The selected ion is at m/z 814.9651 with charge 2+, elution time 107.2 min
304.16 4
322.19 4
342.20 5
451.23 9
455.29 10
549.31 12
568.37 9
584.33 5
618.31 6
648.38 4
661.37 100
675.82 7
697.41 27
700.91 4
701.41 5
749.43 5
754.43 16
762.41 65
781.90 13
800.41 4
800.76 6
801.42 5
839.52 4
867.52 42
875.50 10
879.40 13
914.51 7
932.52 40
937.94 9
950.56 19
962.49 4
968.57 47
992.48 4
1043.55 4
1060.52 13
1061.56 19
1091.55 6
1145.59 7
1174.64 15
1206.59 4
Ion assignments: y2 (304.16), y3 (451.23), y5 (661.37), y6 (762.41), y7 (875.50), y8 (932.52), y9 (1061.56), y10 (1174.64), y12^2 (700.91), b3 (342.20), b4 (455.29), b5 (568.37), b6 (697.41), b7 (754.43), b8 (867.52), b9 (968.57), y8-H2O (914.51), y9-H2O (1043.55), b9-H2O (950.56), a8 (839.52), y12^2 13C (701.41)
Leading candidate: VELILEGLTPLFER, almost certain, 99%
Modifications: none
Intensity explained: 78%
Backbone bonds with an ion: 10 of 13
Observed mass: 1627.916 Da
Order not fixed by the main ion series: V1-E2, P10-L11, E13-R14

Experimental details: Sample conditions: organism: acid mine drainage microbial community; material: biofilm; time: time point 0; setting: laboratory bioreactor, 40 °C, aerobic. The sample was digested using trypsin. Recorded with CID fragmentation (instrument: LTQ Orbitrap Velos).